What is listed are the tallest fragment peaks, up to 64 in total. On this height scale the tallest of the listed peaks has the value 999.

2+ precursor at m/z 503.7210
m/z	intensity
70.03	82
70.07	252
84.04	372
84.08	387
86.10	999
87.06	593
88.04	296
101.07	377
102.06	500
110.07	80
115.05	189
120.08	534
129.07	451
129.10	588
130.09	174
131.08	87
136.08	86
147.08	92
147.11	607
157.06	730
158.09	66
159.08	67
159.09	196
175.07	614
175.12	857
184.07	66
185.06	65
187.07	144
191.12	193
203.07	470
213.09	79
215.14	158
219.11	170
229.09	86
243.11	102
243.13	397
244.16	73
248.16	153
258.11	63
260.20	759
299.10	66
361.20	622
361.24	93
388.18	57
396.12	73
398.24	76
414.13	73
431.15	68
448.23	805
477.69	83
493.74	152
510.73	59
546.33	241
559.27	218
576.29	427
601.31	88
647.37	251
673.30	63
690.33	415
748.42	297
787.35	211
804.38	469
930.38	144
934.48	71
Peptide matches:
- SDNNQSWR | secure
Theoretical neutral mass: 1005.4264 Da
Mass error: +1.0 ppm
Precursor neutral mass: 1005.427 Da
Residues the ladder does not order: S1-D2
Peak labels: imm. Q-NH3 at 84.04; imm. N at 87.06; imm. D at 88.04; imm. Q at 101.07; y1-NH3 at 158.09; imm. W at 159.09; a2 at 175.07; y1 at 175.12; b2-H2O at 185.06; b2 at 203.07; b3-H2O at 299.10; y2 at 361.20; b4-NH3 at 414.13; b4 at 431.15; y3 at 448.23; y4-NH3 at 559.27; y4 at 576.29; y5-NH3 at 673.30; y5 at 690.33; y6-NH3 at 787.35; y6 at 804.38

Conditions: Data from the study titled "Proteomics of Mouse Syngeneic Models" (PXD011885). Material from Mus musculus was analysed. The peptides result from digestion with trypsin. MS instrument: Q Exactive | fragmentation: HCD.